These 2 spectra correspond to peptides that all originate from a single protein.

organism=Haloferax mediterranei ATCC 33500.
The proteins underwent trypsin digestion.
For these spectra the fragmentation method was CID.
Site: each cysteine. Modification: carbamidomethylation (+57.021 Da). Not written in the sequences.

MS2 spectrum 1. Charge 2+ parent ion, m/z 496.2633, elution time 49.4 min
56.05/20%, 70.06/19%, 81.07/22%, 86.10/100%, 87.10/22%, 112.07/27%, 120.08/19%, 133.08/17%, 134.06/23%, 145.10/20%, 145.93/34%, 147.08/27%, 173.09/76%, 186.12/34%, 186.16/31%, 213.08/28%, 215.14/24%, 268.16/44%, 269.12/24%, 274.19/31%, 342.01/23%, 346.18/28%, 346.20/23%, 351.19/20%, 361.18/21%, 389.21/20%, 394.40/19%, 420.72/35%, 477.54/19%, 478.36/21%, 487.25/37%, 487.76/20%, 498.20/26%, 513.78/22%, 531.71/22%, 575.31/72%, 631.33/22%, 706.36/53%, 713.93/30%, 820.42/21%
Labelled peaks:
361.18: y3
575.31: y5
706.36: y6
173.09: b2
268.16: b3-H2O
145.10: a2
487.25: precursor-H2O++
487.76: precursor-NH3++
86.10: imm(L/I)
87.10: imm(L/I) isotope
Best candidate: ATLMTLGQ[Deamidated]R (confidence 95%)

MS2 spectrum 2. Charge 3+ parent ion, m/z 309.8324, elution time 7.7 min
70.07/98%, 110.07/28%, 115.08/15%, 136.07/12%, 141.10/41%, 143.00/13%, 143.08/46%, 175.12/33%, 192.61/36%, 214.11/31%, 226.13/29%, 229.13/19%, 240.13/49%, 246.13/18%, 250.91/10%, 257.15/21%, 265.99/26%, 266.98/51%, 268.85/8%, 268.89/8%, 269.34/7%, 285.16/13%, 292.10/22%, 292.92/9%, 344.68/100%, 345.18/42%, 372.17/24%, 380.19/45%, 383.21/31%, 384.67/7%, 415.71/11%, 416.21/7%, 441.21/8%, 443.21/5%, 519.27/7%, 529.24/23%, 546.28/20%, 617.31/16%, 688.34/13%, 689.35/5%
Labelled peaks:
175.12: y1
383.21: y3
546.28: y4
617.31: y5
688.34: y6
344.68: y6++
380.19: y7++
415.71: y8++
240.13: b3
529.24: y4-NH3
141.10: a2
70.07: imm(P)
110.07: imm(H)
136.07: imm(Y)
Best candidate: PAAAAYHAR (confidence 99%)

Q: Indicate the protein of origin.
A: DUF2267 domain-containing protein (HFX_1777, I3R5H2).

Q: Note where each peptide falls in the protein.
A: ATLMTLGQR (28-36), PAAAAYHAR (85-93).

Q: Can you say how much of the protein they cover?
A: Covered residues: 18/141 (13%).